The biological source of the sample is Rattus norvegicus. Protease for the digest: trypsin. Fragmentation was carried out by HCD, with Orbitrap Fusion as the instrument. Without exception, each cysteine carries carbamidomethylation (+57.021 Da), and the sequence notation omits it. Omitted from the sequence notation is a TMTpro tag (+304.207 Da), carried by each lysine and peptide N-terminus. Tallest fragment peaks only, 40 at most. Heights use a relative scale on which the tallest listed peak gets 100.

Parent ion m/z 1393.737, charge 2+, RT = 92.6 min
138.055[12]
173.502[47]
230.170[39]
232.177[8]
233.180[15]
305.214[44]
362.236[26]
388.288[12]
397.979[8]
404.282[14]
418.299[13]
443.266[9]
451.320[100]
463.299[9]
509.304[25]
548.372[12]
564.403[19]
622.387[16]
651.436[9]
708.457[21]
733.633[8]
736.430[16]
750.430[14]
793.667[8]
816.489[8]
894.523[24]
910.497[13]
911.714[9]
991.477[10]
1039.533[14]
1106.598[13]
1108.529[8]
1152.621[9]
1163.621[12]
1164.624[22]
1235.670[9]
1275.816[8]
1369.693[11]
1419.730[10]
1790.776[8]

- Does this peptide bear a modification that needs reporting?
  Modifications to report: none.

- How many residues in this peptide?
  It has 22 residues.

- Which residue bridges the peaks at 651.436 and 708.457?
  The distance between the peaks is 57.021, which fits the residue mass of glycine (G), 57.021.

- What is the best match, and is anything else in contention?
  GFLNSSELSELAAGPDGEGSLK 0.99

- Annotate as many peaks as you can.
  305.214 [intact tag], 362.236 [b1], 451.320 [y1], 509.304 [b2], 564.403 [y2], 622.387 [b3], 651.436 [y3], 708.457 [y4], 736.430 [b4], 894.523 [y6], 910.497 [b6], 1039.533 [b7], 1106.598 [y8], 1152.621 [b8], 1163.621 [y9]

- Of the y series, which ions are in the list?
  y1, y2, y3, y4, y6, y8 and y9.

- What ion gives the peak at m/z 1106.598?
  m/z 1106.598 represents y8, namely the last 8 residues (PDGEGSLK), charge 1+.

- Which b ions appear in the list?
  b1, b2, b3, b4, b6, b7 and b8.

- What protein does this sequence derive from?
  Elongation factor Ts, mitochondrial (Tsfm, Q9QYU2), residues 161 to 182.